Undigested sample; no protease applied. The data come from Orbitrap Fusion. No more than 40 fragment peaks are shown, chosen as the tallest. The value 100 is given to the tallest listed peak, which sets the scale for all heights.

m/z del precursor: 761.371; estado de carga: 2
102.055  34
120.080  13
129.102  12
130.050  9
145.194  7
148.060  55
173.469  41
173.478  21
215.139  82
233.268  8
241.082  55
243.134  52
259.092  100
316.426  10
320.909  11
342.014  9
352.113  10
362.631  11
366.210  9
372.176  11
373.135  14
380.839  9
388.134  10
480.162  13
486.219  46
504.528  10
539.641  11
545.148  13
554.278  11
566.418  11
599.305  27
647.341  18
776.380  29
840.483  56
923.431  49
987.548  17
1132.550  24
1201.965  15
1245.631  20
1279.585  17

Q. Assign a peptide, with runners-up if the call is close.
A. IEENIKIFEEEE
Posterior probability: 0.99

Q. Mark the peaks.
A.
| m/z | ion |
|---|---|
| 102.055 | imm. E |
| 120.080 | imm. F |
| 130.050 | y1-H2O |
| 148.060 | y1 |
| 215.139 | a2 |
| 243.134 | b2 |
| 259.092 | y2-H2O |
| 372.176 | b3 |
| 373.135 | EEN internal |
| 388.134 | y3-H2O |
| 486.219 | b4 |
| 599.305 | b5 |
| 840.483 | b7 |
| 923.431 | y7 |
| 987.548 | b8 |
| 1132.550 | y9-H2O |
| 1245.631 | b10 |

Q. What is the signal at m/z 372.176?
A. m/z 372.176 represents b3, namely the first 3 residues (IEE), charge 1+.

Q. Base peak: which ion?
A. The signal at m/z 259.092 corresponds to y2-H2O, namely the last 2 residues (EE), charge 1+ after loss of water.